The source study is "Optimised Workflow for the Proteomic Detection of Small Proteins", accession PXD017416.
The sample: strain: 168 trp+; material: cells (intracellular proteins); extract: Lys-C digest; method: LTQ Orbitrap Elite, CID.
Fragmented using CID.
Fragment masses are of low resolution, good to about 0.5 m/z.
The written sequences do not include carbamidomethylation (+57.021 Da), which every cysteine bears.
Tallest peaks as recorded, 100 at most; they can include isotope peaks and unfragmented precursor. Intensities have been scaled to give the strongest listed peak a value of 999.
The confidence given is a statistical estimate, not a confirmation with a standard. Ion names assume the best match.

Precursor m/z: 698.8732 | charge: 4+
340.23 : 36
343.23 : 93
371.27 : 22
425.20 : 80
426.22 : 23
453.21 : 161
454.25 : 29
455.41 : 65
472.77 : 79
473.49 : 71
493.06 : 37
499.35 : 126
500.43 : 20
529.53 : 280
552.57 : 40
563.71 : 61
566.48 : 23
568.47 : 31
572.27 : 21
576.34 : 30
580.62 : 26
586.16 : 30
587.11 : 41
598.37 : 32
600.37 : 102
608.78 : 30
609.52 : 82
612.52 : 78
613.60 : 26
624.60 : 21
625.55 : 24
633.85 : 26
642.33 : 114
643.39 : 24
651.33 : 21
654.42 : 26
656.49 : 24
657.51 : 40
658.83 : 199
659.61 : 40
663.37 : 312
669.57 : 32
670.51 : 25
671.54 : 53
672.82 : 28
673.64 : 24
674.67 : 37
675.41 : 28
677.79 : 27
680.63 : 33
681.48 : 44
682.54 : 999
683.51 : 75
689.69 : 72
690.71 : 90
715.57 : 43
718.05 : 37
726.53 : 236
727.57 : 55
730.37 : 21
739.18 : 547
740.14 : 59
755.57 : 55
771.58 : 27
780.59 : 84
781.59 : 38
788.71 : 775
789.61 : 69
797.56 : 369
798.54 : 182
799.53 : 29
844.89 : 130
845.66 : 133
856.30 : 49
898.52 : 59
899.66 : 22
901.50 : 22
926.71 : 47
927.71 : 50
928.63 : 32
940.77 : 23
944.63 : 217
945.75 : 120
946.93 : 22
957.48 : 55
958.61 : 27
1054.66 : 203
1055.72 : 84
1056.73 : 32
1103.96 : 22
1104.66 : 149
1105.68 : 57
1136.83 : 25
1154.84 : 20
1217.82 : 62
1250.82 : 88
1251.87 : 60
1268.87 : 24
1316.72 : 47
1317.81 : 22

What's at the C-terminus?
K = lysine.

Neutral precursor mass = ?
The value is 2791.464 Da, the product of (m/z − 1.00728) and 4.

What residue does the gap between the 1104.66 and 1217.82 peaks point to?
The residue matching the gap of 113.16 is leucine or isoleucine (L/I), residue mass 113.08.

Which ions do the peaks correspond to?
mz,ion
682.54,y12(2+)
788.71,y14(2+)
739.18,y13(2+)
529.53,b5
1054.66,b19(2+)
658.83,b12(2+)
1104.66,b10
844.89,y15(2+)
642.33,b6
343.23,y6(2+)
609.52,b11(2+)
1217.82,b11
1105.68,b10 iso1
957.48,b9
1316.72,b12
958.61,b9 iso1
771.58,b7
643.39,b6 iso1

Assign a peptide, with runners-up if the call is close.
ASEQLLEEGFIVLPYTSDDVVLARK
Certainty: confident
Could also be: none in contention

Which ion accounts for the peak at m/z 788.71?
Identity of m/z 788.71: y14(2+) - the last 14 residues (VLPYTSDDVVLARK), charge 2+.